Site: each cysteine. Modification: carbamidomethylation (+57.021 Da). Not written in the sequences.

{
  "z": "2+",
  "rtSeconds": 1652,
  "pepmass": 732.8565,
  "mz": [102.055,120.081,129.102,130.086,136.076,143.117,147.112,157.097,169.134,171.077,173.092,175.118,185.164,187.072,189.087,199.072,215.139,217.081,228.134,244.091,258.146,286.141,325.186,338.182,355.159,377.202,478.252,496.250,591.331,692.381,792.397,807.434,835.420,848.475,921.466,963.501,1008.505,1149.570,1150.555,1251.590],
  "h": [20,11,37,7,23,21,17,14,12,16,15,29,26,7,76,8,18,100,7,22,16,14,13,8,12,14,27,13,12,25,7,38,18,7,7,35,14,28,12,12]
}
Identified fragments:
147.112	y1
377.202	y3
478.252	y4
591.331	y5
692.381	y6
848.475	y8
963.501	y9
1149.570	y11
217.081	b2
129.102	y1-H2O
130.086	y1-NH3
258.146	y2-H2O
199.072	b2-H2O
355.159	b4-H2O
189.087	a2
157.097	int. VG
187.072	int. GE
215.139	int. TL
286.141	int. EVG
102.055	immonium E
Proposed peptide: SEVGEN(+0.98)GVTLTTEK
Posterior probability: 0.99
Also possible: none
Modifications: deamidation on N6; Chemical formula: C60H101N15O27; Calculated monoisotopic mass: 1463.6991 Da; Intensity explained: 60%; Bonds covered: 9 of 13; Protein match: Dihydrolipoyl dehydrogenase (DLDH, B7FVM3); Order not shown by the fragments: S1-E2, G4-E5, G7-V8, T12-E13

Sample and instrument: The biological material was derived from Phaeodactylum tricornutum. Protein digestion was performed with trypsin. Precursors were fragmented using HCD; instrument: Q Exactive HF.